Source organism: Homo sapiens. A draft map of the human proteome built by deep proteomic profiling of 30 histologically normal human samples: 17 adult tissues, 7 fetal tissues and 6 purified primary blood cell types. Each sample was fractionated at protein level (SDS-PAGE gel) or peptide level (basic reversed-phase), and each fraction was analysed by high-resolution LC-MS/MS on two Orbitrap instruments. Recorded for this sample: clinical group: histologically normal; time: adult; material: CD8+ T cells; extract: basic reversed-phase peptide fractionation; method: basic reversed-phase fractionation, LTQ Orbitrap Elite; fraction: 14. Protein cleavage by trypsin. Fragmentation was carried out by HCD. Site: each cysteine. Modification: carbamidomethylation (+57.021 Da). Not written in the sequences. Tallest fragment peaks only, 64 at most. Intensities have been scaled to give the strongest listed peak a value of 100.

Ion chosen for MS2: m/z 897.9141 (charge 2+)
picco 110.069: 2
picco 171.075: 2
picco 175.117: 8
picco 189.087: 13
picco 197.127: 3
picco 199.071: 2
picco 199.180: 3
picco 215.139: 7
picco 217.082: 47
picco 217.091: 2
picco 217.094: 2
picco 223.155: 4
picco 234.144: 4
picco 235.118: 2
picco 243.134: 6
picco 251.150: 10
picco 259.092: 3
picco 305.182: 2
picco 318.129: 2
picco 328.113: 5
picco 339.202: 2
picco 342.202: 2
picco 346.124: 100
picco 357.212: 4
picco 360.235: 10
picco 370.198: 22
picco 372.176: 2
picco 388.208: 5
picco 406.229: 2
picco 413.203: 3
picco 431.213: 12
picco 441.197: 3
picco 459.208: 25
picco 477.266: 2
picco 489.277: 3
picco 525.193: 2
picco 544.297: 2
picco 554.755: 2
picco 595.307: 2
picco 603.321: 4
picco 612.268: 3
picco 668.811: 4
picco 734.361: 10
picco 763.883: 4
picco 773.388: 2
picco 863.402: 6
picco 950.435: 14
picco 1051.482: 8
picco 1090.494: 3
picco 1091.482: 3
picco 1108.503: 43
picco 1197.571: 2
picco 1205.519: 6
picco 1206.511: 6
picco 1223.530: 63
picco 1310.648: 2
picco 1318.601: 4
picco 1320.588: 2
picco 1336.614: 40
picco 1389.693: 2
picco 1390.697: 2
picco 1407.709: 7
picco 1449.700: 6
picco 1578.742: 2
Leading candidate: SEEIIDGTSEMNEGKR 0.99
Modifications: none | Molecular formula: C71H119N21O31S | Intensity explained: 82% | Bonds covered: 13 of 15 | From protein: Sp110 nuclear body protein (SP110, Q9HB58) | Measured neutral mass: 1793.814 Da | Residues the ladder does not order: S1-E2, G14-K15
Peak identities: 175.117: y1, 189.087: a2, 199.071: b2-H2O, 215.139: EI-CO internal, 217.082: b2, 243.134: EI internal, 259.092: EE internal, 318.129: a3, 328.113: b3-H2O, 342.202: IID internal, 346.124: b3, 360.235: y3, 372.176: EEI internal, 431.213: a4, 441.197: b4-H2O, 459.208: b4, 489.277: y4, 554.755: y10++, 603.321: y5, 612.268: y11++, 668.811: y12++, 734.361: y6, 863.402: y7, 950.435: y8, 1051.482: y9, 1090.494: y10-H2O, 1091.482: y10-NH3, 1108.503: y10, 1205.519: y11-H2O, 1206.511: y11-NH3, 1223.530: y11, 1318.601: y12-H2O, 1336.614: y12, 1449.700: y13, 1578.742: y14